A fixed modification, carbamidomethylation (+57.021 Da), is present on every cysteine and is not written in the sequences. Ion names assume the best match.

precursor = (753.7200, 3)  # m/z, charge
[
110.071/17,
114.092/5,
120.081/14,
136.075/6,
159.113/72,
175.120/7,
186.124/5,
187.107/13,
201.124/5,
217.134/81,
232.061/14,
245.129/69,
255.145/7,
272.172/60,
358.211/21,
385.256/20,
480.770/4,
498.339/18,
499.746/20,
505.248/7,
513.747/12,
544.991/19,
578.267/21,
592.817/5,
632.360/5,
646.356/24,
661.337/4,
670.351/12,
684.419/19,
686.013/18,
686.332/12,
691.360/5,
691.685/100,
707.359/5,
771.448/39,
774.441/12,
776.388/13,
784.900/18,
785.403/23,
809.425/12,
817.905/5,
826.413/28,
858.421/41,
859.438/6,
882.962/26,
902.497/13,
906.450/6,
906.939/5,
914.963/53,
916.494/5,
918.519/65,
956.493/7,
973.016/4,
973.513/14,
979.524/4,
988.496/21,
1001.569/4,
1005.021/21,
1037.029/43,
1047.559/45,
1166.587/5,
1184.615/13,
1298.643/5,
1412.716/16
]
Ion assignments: imm(H) at 110.07, imm(F) at 120.08, a2 at 159.11, y1 at 175.12, b2 at 187.11, int(PF-CO) at 217.13, int(PF) at 245.13, y2-NH3 at 255.15, y2 at 272.17, int(PFL) at 358.21, y3 at 385.26, y4 at 498.34, int(PFLM(ox)) at 505.25, y9^2 at 592.82, int(PFLM(ox)GV) at 661.34, y5 at 684.42, b6 at 691.36, y17^3 at 691.69, y6 at 771.45, y13-NH3^2 at 776.39, y13^2 at 784.90, y13^2 iso1 at 785.40, y14^2 at 858.42, y15-CH4SO^2 at 882.96, y15-NH3^2 at 906.45, y15^2 at 914.96, y7 at 918.52, y16-CH4SO^2 at 956.49, y16^2 at 988.50, y17-CH4SO^2 at 1005.02, y17^2 at 1037.03, y8 at 1047.56, y9 at 1184.62, y10 at 1298.64, y11 at 1412.72
Putative peptide: SVPFLM(ox)GVNNHEFSWLIPR
Confidence: secure, 99%
Elemental formula: C105H155N27O27S; Calculated mass: 2258.1306 Da; Precursor error: +3.3 ppm; Intensity explained: 77%; Bonds covered: 16 of 18

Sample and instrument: Sample organism: Homo sapiens. Fragment ions were generated by HCD.